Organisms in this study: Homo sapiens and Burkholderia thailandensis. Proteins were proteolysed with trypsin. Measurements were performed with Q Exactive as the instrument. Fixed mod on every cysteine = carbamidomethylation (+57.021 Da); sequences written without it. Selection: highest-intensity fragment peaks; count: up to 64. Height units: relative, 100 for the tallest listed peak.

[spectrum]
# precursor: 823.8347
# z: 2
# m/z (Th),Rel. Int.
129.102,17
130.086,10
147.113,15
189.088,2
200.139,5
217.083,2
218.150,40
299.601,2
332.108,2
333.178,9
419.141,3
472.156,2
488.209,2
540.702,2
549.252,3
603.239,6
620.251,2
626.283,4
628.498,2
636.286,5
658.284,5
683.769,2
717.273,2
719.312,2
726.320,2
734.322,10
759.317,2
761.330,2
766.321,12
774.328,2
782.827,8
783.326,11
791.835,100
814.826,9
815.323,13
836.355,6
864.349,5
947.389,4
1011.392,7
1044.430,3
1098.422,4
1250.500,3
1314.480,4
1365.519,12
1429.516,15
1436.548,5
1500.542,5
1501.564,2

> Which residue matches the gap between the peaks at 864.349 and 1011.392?
The gap equals 147.043 and corresponds to methionine (M) with oxidation, which has a residue mass of 147.035.

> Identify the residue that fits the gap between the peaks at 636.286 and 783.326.
The spacing of 147.040 matches methionine (M) with oxidation, whose residue mass is 147.035.

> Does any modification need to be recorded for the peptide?
Yes, it carries oxidation on M8.

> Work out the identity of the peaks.
y1 +K at 147.11 | y2 +A at 218.15 | y3 +D at 333.18 | y5 +SE at 549.25 | y6 +S at 636.29 | y7 +M[+15.9949] at 783.33 | y9 +NF at 1044.43 | y11(2+) +RD at 658.28 | y13(2+) +TD at 766.32 | b2 +DT at 217.08 | b3 +D at 332.11 | b4 +R at 488.21 | b5 +D at 603.24 | b6 +N at 717.27 | b7 +F at 864.35 | b8 +M[+15.9949] at 1011.39 | b9 +S at 1098.42 | b11 +SE at 1314.48 | b12 +D at 1429.52 | b13 +A at 1500.54 | y1-18 at 129.10 | y1-17 at 130.09 | y2-18 at 200.14 | y11-64(2+) at 626.28 | y13-64(2+) at 734.32 | b8-64 at 947.39 | b9-18(2+) at 540.70 | b11-64 at 1250.50 | b12-64 at 1365.52 | b13-64 at 1436.55 | a2 at 189.09 | a7 at 836.36 | precursor-64(2+) at 791.84 | precursor-18(2+) at 814.83 | precursor-17(2+) at 815.32 | SSED internal at 419.14

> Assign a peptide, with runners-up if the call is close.
DTDRDNFM[+15.9949]SSEDAK
Chance of being right: 99%

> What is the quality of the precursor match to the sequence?
With a calculated m/z of 823.8336, the error comes to +1.4 ppm.

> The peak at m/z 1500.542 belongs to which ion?
The ion at m/z 1500.542 is b13, corresponding to the first 13 residues (DTDRDNFMSSEDA), charge 1+.

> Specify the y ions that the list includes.
y1, y2, y3, y5, y6, y7, y9, y11 and y13.

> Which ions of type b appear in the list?
b2, b3, b4, b5, b6, b7, b8, b9, b11, b12 and b13.